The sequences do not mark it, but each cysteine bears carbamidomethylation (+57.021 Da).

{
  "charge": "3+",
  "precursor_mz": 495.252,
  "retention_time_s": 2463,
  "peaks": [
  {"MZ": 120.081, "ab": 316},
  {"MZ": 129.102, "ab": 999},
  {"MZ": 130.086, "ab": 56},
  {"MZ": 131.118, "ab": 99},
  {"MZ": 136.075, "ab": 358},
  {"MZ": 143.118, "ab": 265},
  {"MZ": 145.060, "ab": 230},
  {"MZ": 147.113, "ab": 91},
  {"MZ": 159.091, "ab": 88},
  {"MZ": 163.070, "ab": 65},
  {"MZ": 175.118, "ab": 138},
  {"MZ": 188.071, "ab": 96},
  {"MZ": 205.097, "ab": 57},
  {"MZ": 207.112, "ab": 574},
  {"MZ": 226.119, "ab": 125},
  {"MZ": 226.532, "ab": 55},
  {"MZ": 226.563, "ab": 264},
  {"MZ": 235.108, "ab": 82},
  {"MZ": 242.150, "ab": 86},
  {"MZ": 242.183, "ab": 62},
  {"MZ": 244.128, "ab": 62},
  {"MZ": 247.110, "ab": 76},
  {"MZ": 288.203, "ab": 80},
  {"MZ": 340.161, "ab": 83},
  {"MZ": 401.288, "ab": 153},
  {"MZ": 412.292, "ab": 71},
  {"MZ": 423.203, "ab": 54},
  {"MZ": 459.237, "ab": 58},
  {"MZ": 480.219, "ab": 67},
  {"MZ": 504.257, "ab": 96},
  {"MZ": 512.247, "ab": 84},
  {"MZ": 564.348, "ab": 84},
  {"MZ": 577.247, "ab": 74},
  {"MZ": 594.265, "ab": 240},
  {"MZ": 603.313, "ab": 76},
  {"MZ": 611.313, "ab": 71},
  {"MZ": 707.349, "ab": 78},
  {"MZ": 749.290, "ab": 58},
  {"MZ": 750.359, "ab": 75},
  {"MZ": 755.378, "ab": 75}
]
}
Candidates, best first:
* INHNINALNSW(+31.99)R | 0.40
* anything else | 0.60
Observed mass: 1482.734 Da
Assigned peaks: 175.118 is y1+, 480.219 is y3+, 594.265 is y4+, 707.349 is y5+, 577.247 is y4-NH3+, 159.091 is Imm-W

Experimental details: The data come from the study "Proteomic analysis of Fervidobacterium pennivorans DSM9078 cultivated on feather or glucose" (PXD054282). Sample: Fervidobacterium pennivorans DSM 9078. Sample conditions: strain: DSM 9078; genome: CP003260. The digestion used trypsin. Mass spectrometer used: Orbitrap Exploris 480.